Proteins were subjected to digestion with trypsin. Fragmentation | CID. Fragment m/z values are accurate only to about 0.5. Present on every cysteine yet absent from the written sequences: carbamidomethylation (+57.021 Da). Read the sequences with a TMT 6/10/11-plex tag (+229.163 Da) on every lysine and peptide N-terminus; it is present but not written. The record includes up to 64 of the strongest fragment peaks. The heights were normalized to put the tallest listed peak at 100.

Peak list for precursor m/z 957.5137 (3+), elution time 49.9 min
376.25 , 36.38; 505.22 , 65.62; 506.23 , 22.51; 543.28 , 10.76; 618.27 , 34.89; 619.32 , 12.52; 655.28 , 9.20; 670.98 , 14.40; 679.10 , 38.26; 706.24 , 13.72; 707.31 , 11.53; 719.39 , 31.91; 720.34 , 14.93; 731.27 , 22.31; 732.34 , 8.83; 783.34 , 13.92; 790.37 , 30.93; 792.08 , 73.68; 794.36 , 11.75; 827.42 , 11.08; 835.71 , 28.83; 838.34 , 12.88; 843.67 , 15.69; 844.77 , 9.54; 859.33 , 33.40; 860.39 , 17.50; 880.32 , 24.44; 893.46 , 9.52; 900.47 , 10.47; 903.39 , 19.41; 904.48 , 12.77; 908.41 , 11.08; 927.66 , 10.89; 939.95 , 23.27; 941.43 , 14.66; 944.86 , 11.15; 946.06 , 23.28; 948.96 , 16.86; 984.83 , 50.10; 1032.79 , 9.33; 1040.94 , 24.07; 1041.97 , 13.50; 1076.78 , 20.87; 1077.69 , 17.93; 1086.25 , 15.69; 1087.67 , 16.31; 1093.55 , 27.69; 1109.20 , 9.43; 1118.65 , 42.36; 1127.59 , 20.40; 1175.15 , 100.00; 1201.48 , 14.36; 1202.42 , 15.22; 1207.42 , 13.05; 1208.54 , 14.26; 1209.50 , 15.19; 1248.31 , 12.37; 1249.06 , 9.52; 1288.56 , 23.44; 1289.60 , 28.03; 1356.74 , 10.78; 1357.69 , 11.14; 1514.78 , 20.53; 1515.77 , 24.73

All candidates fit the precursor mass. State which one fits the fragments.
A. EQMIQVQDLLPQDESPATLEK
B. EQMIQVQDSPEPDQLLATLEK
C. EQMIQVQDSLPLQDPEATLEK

Answer B: EQMIQVQDSPEPDQLLATLEK. The matched b and y ions number 12 for A, 18 for B and 14 for C.

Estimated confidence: confident, 99%
Labelled peaks: 376.25 [y1], 505.22 [y2], 506.23 [y2 iso1], 618.27 [y3 or b3], 679.10 [y10^2+], 719.39 [y4], 720.34 [y4 iso1], 731.27 [b4], 732.34 [b4 iso1], 790.37 [y5], 792.08 [y12^2+], 835.71 [y13^2+], 859.33 [b5], 860.39 [b5 iso1], 893.46 [y14^2+], 903.39 [y6], 904.48 [y6 iso1], 941.43 [b6-17], 984.83 [b15^2+], 1040.94 [b16^2+], 1076.78 [b17^2+], 1201.48 [b8], 1248.31 [b20^2+ or y20-17^2+], 1288.56 [b9], 1356.74 [y10], 1514.78 [b11]